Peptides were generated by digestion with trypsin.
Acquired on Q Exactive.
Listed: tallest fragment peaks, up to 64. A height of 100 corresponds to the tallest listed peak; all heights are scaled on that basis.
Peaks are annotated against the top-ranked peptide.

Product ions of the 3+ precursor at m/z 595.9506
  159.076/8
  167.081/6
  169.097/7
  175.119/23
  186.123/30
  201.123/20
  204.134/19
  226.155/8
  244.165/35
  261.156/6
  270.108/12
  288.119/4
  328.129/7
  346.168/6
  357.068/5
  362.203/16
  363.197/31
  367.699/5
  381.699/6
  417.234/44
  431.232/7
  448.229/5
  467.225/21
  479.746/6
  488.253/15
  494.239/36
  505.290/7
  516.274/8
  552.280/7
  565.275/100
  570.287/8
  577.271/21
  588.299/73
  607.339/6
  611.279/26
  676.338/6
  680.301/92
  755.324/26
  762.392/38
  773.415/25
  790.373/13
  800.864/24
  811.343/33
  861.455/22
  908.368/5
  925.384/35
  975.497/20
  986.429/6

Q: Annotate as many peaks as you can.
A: 169.097 b(2)-NH3, 175.119 y(1), 186.123 b(2), 346.168 y(3)-NH3, 363.197 y(3), 381.699 b(6) 2+, 431.232 b(7) 2+, 448.229 internal YRQ, 479.746 b(8)-NH3 2+, 488.253 b(8) 2+, 494.239 y(4), 505.290 b(4), 565.275 y(5), 577.271 internal YRQE, 611.279 b(10) 2+, 680.301 y(6), 762.392 b(6), 800.864 y(13) 2+, 811.343 y(7), 861.455 b(7), 908.368 y(8)-NH3, 925.384 y(8), 975.497 b(8)

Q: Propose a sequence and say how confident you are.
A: GKYRQEVNMDAMSTR
Certainty: 0.99
Alternative assignments: none

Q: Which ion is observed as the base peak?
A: Ion: y(5). m/z: 565.275. Corresponds to the last 5 residues (AMSTR), charge 1+.